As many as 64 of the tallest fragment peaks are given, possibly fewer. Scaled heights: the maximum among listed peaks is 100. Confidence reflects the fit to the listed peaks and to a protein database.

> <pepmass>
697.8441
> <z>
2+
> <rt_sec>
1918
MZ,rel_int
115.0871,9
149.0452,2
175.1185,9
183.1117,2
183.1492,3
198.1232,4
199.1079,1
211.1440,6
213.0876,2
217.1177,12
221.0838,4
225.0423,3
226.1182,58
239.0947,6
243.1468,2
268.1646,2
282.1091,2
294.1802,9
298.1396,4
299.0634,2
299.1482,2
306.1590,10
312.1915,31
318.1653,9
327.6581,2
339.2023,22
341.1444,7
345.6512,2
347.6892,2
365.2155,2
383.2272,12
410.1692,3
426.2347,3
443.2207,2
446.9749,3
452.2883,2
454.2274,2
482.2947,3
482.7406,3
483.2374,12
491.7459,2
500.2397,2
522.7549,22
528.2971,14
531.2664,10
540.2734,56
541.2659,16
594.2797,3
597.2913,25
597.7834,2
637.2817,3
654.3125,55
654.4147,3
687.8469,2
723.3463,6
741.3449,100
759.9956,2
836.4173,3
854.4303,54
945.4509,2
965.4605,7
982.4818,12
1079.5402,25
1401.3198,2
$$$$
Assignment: LSDPQLSGPGHMR
ID confidence: high
Runners-up: none
Protein's organism: Homo sapiens
Precursor neutral mass: 1393.674 Da
What each peak is: 175.1185 -> y1, 183.1117 -> b2-H2O, 198.1232 -> internal-PQ-CO, 213.0876 -> internal-DP, 226.1182 -> internal-PQ, 298.1396 -> b3-H2O, 306.1590 -> y2, 327.6581 -> y6 2+, 339.2023 -> internal-PQL, 341.1444 -> internal-DPQ, 426.2347 -> internal-PQLS, 443.2207 -> y3, 454.2274 -> internal-DPQL, 482.7406 -> y9-H2O 2+, 483.2374 -> y9-NH3 2+, 491.7459 -> y9 2+, 500.2397 -> y4, 531.2664 -> y10-H2O 2+, 540.2734 -> y10 2+, 541.2659 -> b5, 597.2913 -> y5, 597.7834 -> y11 2+, 637.2817 -> y6-NH3, 654.3125 -> y6, 741.3449 -> y7, 836.4173 -> y8-H2O, 854.4303 -> y8, 965.4605 -> y9-NH3, 982.4818 -> y9, 1079.5402 -> y10

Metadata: The sample was sourced from Homo sapiens. The peptides result from digestion with trypsin. Ion dissociation was performed by HCD.